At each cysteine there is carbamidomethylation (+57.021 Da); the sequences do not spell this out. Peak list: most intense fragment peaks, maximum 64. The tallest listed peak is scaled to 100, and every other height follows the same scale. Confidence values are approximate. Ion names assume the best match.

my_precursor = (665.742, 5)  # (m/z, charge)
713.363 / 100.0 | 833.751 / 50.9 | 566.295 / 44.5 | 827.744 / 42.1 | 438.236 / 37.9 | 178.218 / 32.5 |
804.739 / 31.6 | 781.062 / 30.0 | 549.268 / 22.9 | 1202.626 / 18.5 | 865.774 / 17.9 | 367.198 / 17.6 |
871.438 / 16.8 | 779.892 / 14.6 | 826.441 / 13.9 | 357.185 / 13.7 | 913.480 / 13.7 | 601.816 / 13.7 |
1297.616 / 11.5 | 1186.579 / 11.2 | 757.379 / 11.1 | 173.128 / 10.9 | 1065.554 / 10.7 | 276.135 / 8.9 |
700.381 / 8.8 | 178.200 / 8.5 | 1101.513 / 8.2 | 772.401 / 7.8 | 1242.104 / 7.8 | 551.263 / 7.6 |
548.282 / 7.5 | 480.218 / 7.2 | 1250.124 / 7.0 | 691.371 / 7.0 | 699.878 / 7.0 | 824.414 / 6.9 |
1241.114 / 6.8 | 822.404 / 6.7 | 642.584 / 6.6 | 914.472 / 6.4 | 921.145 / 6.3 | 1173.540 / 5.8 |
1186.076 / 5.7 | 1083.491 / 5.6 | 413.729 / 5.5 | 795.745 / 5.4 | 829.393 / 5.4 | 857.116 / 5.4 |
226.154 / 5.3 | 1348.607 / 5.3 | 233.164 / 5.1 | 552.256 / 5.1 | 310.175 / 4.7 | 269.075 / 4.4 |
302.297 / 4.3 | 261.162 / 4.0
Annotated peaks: 226.154 (b2) | 233.164 (int(LF-CO)) | 261.162 (int(LF)) | 276.135 (int(FQ)) | 310.175 (y2) | 357.185 (y6++) | 367.198 (y3) | 413.729 (y7++) | 438.236 (y4) | 549.268 (y5-NH3) | 566.295 (y5) | 601.816 (b10++) | 699.878 (b12++) | 700.381 (b12++ isotope) | 713.363 (y6) | 757.379 (b19+++) | 779.892 (b13++) | 781.062 (b20+++) | 804.739 (b21+++) | 826.441 (y7) | 833.751 (b22+++) | 871.438 (b23+++) | 913.480 (y8) | 1065.554 (b9) | 1202.626 (b10) | 1241.114 (b22-H2O++) | 1250.124 (b22++)
Peptide: KPITFSDYIHPVCLPDRETAASLFQAGYK
ID confidence: 99%
Elemental formula: C152H230N38O44S
Theoretical neutral mass: 3323.6649 Da
Share of listed intensity explained: 66%
Cleavages seen: 14 of 28
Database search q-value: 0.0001
Observed mass: 3323.674 Da

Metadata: The sample was obtained from Macaca mulatta. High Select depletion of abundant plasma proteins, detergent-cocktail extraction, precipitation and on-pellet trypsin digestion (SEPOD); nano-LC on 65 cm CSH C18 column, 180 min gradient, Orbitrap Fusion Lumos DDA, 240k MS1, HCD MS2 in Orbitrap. Conditions of this sample: material: depleted plasma; health: cortical injury of primary motor cortex; time: 14 days after injury (before second infusion). Digestion enzyme: trypsin. Setup: Orbitrap Fusion Lumos, HCD.